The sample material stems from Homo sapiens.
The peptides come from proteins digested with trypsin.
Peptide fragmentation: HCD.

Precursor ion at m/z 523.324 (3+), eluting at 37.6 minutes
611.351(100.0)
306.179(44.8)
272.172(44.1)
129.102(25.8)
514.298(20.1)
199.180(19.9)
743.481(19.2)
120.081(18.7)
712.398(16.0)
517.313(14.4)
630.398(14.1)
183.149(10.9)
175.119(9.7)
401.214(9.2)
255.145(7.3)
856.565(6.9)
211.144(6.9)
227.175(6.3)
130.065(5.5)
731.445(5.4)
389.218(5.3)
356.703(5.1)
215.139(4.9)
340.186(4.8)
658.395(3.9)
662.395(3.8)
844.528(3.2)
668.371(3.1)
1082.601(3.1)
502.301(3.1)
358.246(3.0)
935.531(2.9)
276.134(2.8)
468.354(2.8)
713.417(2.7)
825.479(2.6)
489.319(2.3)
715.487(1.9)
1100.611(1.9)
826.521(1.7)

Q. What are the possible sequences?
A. IIKLFGALTPLEPR (confidence 99%)

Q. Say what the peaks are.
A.
y5 611.351
y5^2 306.179
y2 272.172
y4 514.298
a2 199.180
b7 743.481
imm F 120.081
y6 712.398
PL-28 internal 183.149
y1 175.119
y3 401.214
y2-17 255.145
b8 856.565
PL internal 211.144
b2 227.175
LFGA internal 389.218
y6^2 356.703
LT internal 215.139
PLE internal 340.186
y12-18^2 662.395
y10-18 1082.601
y9-18 935.531
FGA internal 276.134
b4 468.354
y7 825.479
a7 715.487
y10 1100.611

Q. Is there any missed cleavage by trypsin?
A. 1, after K3.

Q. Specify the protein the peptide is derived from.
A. AP-3 complex subunit delta-1 (AP3D1, O14617), residues 241 to 254.

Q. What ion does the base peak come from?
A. The signal at m/z 611.351 corresponds to y5, namely the last 5 residues (PLEPR), charge 1+.